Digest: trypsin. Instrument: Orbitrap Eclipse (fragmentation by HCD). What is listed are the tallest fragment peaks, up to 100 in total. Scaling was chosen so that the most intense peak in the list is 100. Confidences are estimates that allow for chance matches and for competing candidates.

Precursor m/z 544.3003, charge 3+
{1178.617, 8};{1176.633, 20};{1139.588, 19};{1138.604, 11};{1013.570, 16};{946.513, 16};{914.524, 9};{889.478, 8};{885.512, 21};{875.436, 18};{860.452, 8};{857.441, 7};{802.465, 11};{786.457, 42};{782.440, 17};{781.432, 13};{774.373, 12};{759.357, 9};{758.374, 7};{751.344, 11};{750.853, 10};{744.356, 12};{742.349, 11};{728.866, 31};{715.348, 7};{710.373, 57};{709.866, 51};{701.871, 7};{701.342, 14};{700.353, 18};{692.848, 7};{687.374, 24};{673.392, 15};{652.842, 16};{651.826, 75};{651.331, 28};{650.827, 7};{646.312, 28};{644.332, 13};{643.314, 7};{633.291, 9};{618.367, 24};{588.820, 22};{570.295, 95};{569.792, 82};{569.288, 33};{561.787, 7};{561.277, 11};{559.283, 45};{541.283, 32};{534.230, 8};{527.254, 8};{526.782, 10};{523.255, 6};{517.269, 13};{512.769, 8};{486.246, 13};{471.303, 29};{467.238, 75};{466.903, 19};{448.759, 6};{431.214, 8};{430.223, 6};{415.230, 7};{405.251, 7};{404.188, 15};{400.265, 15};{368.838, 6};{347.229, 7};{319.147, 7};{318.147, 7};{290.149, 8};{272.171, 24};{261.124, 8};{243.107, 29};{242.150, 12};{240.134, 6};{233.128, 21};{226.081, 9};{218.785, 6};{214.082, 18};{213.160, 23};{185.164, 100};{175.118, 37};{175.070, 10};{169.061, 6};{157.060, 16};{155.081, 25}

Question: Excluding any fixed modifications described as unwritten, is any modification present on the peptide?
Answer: No modifications to list.

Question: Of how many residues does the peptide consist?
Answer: It contains 14 residues.

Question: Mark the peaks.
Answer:
- y1+ +R, 175.12
- y2+ +D, 290.15
- y5+ +PTA, 559.28
- y6+ +K, 687.37
- y7+ +V, 786.46
- y8+ +V, 885.51
- y9+ +Q, 1013.57
- y10+ +Y, 1176.63
- y10++, 588.82
- y11++ +Q, 652.84
- y12++ +N, 709.87
- b2+ +VI, 213.16
- y11-NH3++, 644.33
- a2+, 185.16
- NQYQ internal, 534.23
- y12++ M+1, 710.37

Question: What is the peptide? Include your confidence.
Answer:
1. VINQYQVVKPTADR (confident)
Probable second peptide in the scan: SSGPYGGGGQYFAKPR/3 at m/z 543.60, with b2+ 175.07, y2+ 272.17, y3+ 400.27, y4+ 471.30, y5+ 618.37, y6+ 781.43